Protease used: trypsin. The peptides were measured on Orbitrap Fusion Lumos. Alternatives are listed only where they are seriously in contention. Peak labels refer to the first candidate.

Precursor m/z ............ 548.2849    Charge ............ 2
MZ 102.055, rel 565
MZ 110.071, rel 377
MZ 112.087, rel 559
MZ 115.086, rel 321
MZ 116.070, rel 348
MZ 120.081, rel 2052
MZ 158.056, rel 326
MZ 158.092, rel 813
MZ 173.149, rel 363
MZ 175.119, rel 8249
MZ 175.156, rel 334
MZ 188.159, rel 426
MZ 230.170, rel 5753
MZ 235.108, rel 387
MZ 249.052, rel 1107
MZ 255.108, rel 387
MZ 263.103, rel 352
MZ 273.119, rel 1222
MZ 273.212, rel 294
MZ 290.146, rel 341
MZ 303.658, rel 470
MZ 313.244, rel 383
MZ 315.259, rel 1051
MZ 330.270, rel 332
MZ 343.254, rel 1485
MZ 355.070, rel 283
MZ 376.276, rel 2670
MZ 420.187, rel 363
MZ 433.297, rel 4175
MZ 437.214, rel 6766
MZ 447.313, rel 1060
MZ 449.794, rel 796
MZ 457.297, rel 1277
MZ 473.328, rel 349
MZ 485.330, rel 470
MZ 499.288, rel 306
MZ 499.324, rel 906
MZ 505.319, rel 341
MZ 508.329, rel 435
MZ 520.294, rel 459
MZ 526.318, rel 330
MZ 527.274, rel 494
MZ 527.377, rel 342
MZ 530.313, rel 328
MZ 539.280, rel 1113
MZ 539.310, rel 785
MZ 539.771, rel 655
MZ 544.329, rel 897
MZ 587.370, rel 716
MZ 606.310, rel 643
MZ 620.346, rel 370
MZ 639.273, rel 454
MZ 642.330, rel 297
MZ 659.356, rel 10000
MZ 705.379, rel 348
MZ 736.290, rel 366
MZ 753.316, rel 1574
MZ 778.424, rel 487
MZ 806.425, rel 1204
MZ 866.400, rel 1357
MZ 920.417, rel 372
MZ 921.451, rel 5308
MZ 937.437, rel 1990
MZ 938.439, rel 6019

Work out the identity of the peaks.
R-NH3 immonium at 112.087; F immonium at 120.081; y1-NH3 at 158.092; y1 at 175.119; tag ion at 230.170; internal DF-CO at 235.108; internal DF at 263.103; y2-NH3 at 273.119; y2 at 290.146; a1 at 315.259; b1 at 343.254; y3-NH3 at 420.187; y3 at 437.214; b2 at 457.297; b3-H2O at 526.318; p-H2O++ at 539.280; p-NH3++ at 539.771; b3 at 544.329; y5 at 639.273; b4-NH3 at 642.330; b4 at 659.356; y6-NH3 at 736.290; y6 at 753.316; a5 at 778.424; b5 at 806.425; b6 at 921.451

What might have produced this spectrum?
1. (+229.16)-LNSDFDR | firm, 99%

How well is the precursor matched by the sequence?
Error in ppm: -0.6 (calculated m/z 548.2852).

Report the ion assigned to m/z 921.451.
m/z: 921.451 | Ion: b6 | Description: the first 6 residues (LNSDFD), charge 1+

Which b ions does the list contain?
b1, b2, b3, b4, b5 and b6.

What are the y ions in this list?
y1, y2, y3, y5 and y6.